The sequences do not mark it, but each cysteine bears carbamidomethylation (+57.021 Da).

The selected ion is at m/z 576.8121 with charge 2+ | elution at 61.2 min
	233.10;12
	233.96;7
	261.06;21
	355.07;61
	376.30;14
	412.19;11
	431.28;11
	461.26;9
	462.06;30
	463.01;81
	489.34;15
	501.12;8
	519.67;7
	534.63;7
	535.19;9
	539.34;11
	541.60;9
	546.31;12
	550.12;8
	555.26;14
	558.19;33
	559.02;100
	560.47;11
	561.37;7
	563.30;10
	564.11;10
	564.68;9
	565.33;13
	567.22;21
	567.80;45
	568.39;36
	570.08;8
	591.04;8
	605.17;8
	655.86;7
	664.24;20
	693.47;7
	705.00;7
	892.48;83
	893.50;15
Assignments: {"563.30": "y5", "664.24": "y6", "892.48": "y8", "261.06": "b2", "376.30": "b3", "489.34": "b4", "546.31": "y5-NH3", "233.10": "a2", "461.26": "a4", "567.80": "prec-H2O²⁺", "893.50": "y8 isotope"}
Candidate: LFDLTSLESK
Match confidence: firm, 98%
Close rivals: nothing close
Modifications: none
Elemental formula: C52H85N11O18
Share of listed intensity explained: 31%
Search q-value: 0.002
Residues whose order the peaks leave open: L1-F2, S6-K10

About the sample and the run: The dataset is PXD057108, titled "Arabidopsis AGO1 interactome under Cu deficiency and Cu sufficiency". Sample origin: Arabidopsis thaliana. Conditions of this sample: strain: Col-0; material: seedlings; time: 12 days growth; extract: Strep-Tactin affinity purification of TST-AGO1 complexes. The protease here was trypsin. Precursors were fragmented using CID; instrument: Orbitrap Fusion. Expect fragment mass errors of up to 0.5 m/z.